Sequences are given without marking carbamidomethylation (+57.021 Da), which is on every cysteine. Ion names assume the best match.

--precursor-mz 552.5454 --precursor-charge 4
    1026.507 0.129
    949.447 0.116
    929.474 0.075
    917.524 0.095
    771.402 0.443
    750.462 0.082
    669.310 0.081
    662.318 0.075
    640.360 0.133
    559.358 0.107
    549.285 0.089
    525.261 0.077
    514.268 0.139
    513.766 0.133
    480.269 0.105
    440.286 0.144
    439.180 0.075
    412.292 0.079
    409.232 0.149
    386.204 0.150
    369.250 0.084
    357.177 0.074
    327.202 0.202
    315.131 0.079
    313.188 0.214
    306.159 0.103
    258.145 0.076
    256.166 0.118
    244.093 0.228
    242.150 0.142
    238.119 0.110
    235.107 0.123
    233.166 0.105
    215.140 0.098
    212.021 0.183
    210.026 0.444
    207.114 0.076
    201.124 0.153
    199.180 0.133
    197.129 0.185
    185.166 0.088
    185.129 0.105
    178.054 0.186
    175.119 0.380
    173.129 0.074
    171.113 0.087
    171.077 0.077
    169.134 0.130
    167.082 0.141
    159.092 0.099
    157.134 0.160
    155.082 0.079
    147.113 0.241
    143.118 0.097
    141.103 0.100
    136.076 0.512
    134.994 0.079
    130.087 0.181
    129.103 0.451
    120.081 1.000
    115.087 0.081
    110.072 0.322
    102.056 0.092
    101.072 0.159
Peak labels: 175.119: y1 +R, 409.232: y3 +PH, 480.269: y4 +A, 771.402: y7 +PGH, 386.204: y7 2+, 929.474: y9 +SA, 513.766: y10 2+ +P, 549.285: y11 2+ +A, 313.188: b3 +QAL, 662.318: y13-NH3 2+, 101.072: a1, 306.159: int. HAP, 315.131: int. QDA, 357.177: int. LQD, 110.072: H immonium, 514.268: y10 2+ isotope
Top candidate: QALMPVILQDAPSAPGHAPHR at M+1 - very likely, 90%
Modified residues: none; Formula: C97H156N30O27S; Calculated mass: 2205.1477 Da; Share of listed intensity explained: 26%; Bond coverage: 8 of 20; Source protein: Serine/threonine-protein kinase D2 (PRKD2, Q9BZL6); Residues: 506-526; Order not fixed by the main ion series: Q1-L3, M4-D10, S13-A14, P15-H17, P19-H20

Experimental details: The sample comes from Homo sapiens. Proteins were subjected to digestion with trypsin. How were the ions fragmented? By HCD.